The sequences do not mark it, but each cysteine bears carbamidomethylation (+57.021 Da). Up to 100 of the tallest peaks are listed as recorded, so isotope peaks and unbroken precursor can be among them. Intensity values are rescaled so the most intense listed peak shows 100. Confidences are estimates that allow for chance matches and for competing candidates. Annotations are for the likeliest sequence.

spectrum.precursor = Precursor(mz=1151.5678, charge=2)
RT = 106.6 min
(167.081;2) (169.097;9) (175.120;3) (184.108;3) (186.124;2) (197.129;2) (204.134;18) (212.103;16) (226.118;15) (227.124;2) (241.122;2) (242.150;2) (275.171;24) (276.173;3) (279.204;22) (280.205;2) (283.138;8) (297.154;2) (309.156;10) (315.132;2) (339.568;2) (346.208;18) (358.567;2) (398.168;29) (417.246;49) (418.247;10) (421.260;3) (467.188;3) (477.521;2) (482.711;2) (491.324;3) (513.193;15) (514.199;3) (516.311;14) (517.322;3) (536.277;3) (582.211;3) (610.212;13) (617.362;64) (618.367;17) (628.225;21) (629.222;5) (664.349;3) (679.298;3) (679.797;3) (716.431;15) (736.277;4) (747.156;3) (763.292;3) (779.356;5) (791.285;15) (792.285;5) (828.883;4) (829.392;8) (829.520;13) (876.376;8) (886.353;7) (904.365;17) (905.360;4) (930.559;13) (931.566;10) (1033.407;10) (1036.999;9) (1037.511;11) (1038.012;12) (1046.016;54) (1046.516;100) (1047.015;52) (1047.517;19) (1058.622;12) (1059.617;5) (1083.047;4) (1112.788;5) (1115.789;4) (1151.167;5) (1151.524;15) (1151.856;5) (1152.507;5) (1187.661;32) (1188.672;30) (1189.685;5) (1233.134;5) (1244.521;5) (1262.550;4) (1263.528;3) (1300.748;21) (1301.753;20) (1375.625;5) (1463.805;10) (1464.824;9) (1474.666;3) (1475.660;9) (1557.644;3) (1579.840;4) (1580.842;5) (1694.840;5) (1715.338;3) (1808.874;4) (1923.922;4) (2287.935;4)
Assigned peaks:
- int. AP, 169.097
- a2, 184.108
- y2-H2O, 186.124
- y2, 204.134
- b2, 212.103
- int. PAG, 226.118
- int. PAG 13C, 227.124
- int. VAA, 242.150
- y3, 275.171
- y3 13C, 276.173
- int. PAGG, 283.138
- int. APAG, 297.154
- b3, 309.156
- y4, 346.208
- int. PAGGD, 398.168
- y5, 417.246
- y5 13C, 418.247
- int. PAGGDD, 513.193
- int. PAGGDD 13C, 514.199
- y6, 516.311
- y7, 617.362
- y7 13C, 618.367
- y8, 716.431
- y9, 829.520
- y10, 930.559
- y10 13C, 931.566
- y21 2+, 1046.016
- y21 2+ 13C, 1046.516
- y21 2+ 13C2, 1047.015
- y21 2+ 13C3, 1047.517
- y11, 1058.622
- y11 13C, 1059.617
- y12, 1187.661
- y12 13C, 1188.672
- y12 13C2, 1189.685
- y13, 1300.748
- y13 13C, 1301.753
- y14, 1463.805
Proposed peptides:
#1 [Carbamyl]-PAPAGGDDDYIEQTLVTVAAAGK: firm
PTMs: carbamylation on the N-terminus; Formula: C99H156N26O37; Mass error: +3.7 ppm; Backbone bonds with an ion: 15 of 22; From protein: Transcriptional repressor protein YY1 (YY1, P25490); Protein positions: 136-158; Species: Homo sapiens; Precursor neutral mass: 2301.121 Da

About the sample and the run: Sample organism: Homo sapiens. The study identifies SUMO-2 target proteins whose SUMOylation changes under replication stress in human cells. U2OS cells expressing His10-SUMO-2 were treated with hydroxyurea for 0, 2 or 24 hours, with parental U2OS cells as purification control, in five biological replicates; a site-specific approach mapped SUMO-2 acceptor lysines. Fragmentation used: HCD.